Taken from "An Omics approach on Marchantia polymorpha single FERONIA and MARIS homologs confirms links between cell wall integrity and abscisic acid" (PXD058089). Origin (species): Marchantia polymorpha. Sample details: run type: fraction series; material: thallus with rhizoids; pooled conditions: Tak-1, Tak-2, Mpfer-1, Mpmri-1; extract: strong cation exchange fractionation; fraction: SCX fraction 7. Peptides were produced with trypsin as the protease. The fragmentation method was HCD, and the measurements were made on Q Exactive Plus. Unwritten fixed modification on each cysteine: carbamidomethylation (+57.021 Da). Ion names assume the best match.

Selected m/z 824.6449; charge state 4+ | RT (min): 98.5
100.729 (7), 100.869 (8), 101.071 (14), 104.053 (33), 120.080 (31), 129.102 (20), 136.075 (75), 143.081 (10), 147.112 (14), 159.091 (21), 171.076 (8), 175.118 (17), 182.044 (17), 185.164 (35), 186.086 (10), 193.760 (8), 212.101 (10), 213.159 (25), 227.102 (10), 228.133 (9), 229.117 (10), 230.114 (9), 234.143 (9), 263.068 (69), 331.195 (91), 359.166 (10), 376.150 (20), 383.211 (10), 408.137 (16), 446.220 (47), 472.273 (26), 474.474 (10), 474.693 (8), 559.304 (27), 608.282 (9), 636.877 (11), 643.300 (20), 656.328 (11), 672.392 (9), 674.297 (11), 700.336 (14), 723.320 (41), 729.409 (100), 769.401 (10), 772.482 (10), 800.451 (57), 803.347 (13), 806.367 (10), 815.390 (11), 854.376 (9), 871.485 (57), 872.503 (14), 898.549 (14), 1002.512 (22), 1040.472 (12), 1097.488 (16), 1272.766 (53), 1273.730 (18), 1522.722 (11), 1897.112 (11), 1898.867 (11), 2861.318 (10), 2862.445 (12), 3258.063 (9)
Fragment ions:
* 104.053 = Imm-M
* 129.102 = y1-H2O
* 136.075 = Imm-Y
* 143.081 = internal-AA
* 147.112 = y1
* 159.091 = Imm-W
* 185.164 = a2
* 186.086 = internal-NA
* 212.101 = internal-NP
* 213.159 = b2
* 229.117 = internal-DL
* 230.114 = internal-ATG
* 234.143 = y2
* 331.195 = y3
* 408.137 = internal-YED
* 446.220 = y4
* 559.304 = y5
* 643.300 = b6
* 672.392 = y6
* 723.320 = b7-NH3
* 729.409 = y7
* 800.451 = y8
* 871.485 = y9
* 1002.512 = y10
* 1040.472 = b9
* 1097.488 = b10
* 1522.722 = y14
Suggested sequence: VLSNDNPNWGYNAATGVYEDLMAAGIIDPSK, 0.99
Mods: none; Molecular formula: C145H219N37O49S; Protein: RuBisCO large subunit-binding protein subunit beta, chloroplastic (AXG93_3040s1370, A0A176VZV5); Organism: Marchantia polymorpha; Order taken from the database: V1-L2, S3-N6, P7-W9, Y11-V17, Y18-L21